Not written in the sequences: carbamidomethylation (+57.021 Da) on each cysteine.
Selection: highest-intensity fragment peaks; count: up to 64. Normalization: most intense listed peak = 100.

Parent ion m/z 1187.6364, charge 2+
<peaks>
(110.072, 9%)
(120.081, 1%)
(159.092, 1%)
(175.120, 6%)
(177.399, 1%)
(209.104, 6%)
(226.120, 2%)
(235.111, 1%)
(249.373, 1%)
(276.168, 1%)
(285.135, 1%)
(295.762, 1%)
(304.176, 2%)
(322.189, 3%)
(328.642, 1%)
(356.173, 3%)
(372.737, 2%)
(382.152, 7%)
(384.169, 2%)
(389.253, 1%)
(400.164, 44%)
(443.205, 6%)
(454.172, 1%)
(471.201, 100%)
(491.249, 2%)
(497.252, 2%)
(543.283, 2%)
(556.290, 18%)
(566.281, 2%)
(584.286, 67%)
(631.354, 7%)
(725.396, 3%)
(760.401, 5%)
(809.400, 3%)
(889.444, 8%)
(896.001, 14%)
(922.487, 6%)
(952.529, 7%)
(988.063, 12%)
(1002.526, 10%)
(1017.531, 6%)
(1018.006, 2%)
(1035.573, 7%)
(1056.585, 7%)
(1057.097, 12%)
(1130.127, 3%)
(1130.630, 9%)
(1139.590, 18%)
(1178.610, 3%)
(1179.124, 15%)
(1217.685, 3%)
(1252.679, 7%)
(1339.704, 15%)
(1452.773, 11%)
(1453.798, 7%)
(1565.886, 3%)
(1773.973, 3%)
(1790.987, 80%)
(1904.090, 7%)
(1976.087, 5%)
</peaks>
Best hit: DFHALPQLLSLHLEENQLTR (confidence 99%)
Chemical formula: C106H168N30O32
Calculated monoisotopic mass: 2373.2441 Da
Explained intensity: 89%
Backbone bonds with an ion: 17 of 19
Source protein: Leucine-rich repeat neuronal protein 2 (LRRN2, O75325)
Position in protein: 112-131
Species: Homo sapiens
Precursor neutral mass: 2373.258 Da
Order taken from the database: P6-Q7, N16-Q17
Peak labels: 175.120 y1+, 276.168 y2+, 389.253 y3+, 631.354 y5+, 760.401 y6+, 889.444 y7+, 1002.526 y8+, 1139.590 y9+, 1252.679 y10+, 1339.704 y11+, 1452.773 y12+, 1565.886 y13+, 1790.987 y15+, 896.001 y15++, 1904.090 y16+, 952.529 y16++, 988.063 y17++, 1056.585 y18++, 1130.127 y19++, 400.164 b3+, 471.201 b4+, 584.286 b5+, 809.400 b7+, 922.487 b8+, 1035.573 b9+, 1773.973 y15-NH3+, 382.152 b3-H2O+, 566.281 b5-H2O+, 1217.685 b11-H2O+, 235.111 a2+, 443.205 a4+, 556.290 a5+, 1179.124 parent-NH3++, 209.104 internal-HA, 226.120 internal-PQ, 285.135 internal-FH, 322.189 internal-HAL, 356.173 internal-FHA, 110.072 Imm-H, 120.081 Imm-F

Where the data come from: The sample was taken from Homo sapiens. Acquired with HCD fragmentation.